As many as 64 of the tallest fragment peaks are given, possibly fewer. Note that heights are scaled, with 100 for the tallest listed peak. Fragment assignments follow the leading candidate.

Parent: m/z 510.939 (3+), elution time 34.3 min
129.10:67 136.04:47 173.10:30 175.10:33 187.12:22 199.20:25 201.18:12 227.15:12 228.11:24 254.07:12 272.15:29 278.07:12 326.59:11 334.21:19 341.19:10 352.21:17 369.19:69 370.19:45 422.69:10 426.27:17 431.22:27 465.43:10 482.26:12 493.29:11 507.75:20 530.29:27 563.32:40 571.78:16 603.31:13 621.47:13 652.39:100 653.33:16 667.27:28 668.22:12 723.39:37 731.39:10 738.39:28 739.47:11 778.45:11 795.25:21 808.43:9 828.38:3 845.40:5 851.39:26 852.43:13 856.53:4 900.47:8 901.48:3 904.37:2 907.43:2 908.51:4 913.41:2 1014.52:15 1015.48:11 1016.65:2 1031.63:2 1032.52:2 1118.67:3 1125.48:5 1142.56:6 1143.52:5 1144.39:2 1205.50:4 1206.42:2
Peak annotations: 175.10 [y1], 431.22 [y4], 530.29 [y5], 667.27 [y6], 334.21 [y6²⁺], 738.39 [y7], 851.39 [y8], 426.27 [y8²⁺], 1014.52 [y9], 507.75 [y9²⁺], 1142.56 [y10], 571.78 [y10²⁺], 621.47 [y11²⁺], 1125.48 [y10-NH3], 272.15 [b3-H2O], 136.04 [immonium Y], 668.22 [y6 M+1], 739.47 [y7 M+1], 852.43 [y8 M+1], 1015.48 [y9 M+1], 1143.52 [y10 M+1]
First choice: TSTVQYLAHVAGQR
P(correct): 99%
PTMs: none
Elemental formula: C66H107N21O21
Calculated monoisotopic mass: 1529.7950 Da
Share of listed intensity explained: 36%
Bonds covered: 9 of 13
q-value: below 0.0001
Source protein: Midasin (XELAEV_18027277mg, A0A974HJW6)
Protein positions: 727-740
Taxon: Xenopus laevis

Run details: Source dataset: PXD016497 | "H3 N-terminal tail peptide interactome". The material is from Xenopus laevis. Recorded for this sample: material: egg extract; extract: biotinylated H3.3 N-terminal tail peptide pull-down, streptavidin beads. Proteolytic enzyme: trypsin. How were the spectra acquired? On Orbitrap Fusion, using HCD. MS2 resolution: low (0.5 m/z tolerance).